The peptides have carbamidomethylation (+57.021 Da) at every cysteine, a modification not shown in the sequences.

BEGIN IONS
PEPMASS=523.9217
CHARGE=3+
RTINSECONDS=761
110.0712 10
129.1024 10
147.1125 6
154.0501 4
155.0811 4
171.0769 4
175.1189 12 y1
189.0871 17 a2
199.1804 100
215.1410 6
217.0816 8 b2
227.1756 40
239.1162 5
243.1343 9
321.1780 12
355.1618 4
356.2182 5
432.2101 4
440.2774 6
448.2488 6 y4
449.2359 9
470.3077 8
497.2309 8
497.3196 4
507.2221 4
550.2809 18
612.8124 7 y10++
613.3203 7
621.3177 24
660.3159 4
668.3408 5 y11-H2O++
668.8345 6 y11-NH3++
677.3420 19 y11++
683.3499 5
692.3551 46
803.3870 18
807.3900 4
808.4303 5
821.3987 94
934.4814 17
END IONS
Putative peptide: SEEYRVETQTATR
ID confidence: 90%
Runners-up: none in contention
Modified residues: none
Chemical formula: C64H104N20O26
Calculated monoisotopic mass: 1568.7431 Da
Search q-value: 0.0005
Protein: Alpha-2-macroglobulin like 1 (A2ML1, F1MB32)
Position in protein: 833-845
Taxon: Bos taurus
Measured neutral mass: 1568.743 Da
Order taken from the database: S1-E2, Y4-Q9, T10-T12
Likely interfering peptide: LLEAATQSSK [z=2] - 147.11: y1; 227.18: b2; 321.18: y3; 356.22: b3; 449.24: y4; 550.28: y5; 621.32: y6; 692.36: y7; 821.40: y8; 934.48: y9

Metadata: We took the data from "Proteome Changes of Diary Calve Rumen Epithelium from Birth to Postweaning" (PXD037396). Taxon: Bos taurus. The study follows how the rumen epithelium of dairy calves changes in protein make-up from birth to after weaning. Male Holstein calves were sampled at day 0, 30, 60 and 90 of age, five per age. Their rumen epithelium was profiled by label-free shotgun proteomics. Sample details: strain: Holstein; material: rumen epithelium. Cleaved with trypsin. Acquisition details: instrument Q Exactive HF, fragmentation HCD.